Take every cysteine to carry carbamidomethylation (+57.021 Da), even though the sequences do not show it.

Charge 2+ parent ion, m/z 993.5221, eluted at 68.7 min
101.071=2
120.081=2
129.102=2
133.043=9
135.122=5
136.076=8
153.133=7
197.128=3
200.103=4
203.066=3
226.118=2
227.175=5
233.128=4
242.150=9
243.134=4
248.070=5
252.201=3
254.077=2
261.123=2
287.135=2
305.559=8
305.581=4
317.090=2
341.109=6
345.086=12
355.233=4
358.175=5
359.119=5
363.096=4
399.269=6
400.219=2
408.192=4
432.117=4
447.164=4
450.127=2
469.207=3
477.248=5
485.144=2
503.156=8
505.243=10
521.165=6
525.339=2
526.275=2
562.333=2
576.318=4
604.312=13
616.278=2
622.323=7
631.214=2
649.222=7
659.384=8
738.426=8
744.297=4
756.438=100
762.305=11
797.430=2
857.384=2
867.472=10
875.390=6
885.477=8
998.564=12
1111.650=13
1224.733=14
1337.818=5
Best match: DSCSAQILILEPPYFVK[+6.0201]
How sure: 99%
Modified residues: a heavy SILAC label on K17 | Monoisotopic mass: 1985.0275 Da | Error: +1.1 ppm | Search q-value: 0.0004 | From protein: Titin (Ttn, A2ASS6) | Protein positions: 8837-8853 | Taxon: Mus musculus | Precursor neutral mass: 1985.030 Da
Labelled peaks:
Q immonium	101.071
F immonium	120.081
C(cam) immonium	133.043
y1-H2O	135.122
Y immonium	136.076
y1	153.133
internal-AQ	200.103
b2	203.066
internal-IL	227.175
internal-PY-CO	233.128
internal-QI	242.150
internal-LE	243.134
internal-SC	248.070
y2	252.201
internal-PY	261.123
internal-SAQ	287.135
b3-H2O	345.086
internal-QIL	355.233
internal-PPY	358.175
b3	363.096
y3	399.269
internal-SAQI	400.219
internal-PYF	408.192
b4-H2O	432.117
internal-CSAQ	447.164
b4	450.127
b5-H2O	503.156
internal-PPYF	505.243
b5	521.165
y4	562.333
internal-PPYFV	604.312
b6-H2O	631.214
b6	649.222
y5	659.384
b7-H2O	744.297
y6	756.438
b7	762.305
b8-H2O	857.384
y7-H2O	867.472
b8	875.390
y7	885.477
y8	998.564
y9	1111.650
y10	1224.733
y11	1337.818

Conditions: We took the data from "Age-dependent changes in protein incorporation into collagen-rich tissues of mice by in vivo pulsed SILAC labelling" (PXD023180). The sample was taken from Mus musculus. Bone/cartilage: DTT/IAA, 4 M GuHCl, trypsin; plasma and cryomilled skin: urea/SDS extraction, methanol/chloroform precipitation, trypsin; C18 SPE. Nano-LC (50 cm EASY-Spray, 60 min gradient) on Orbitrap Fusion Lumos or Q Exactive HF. Recorded for this sample: treatment: pulsed SILAC heavy lysine diet. For digestion, trypsin was used. The experiment used HCD for fragmentation.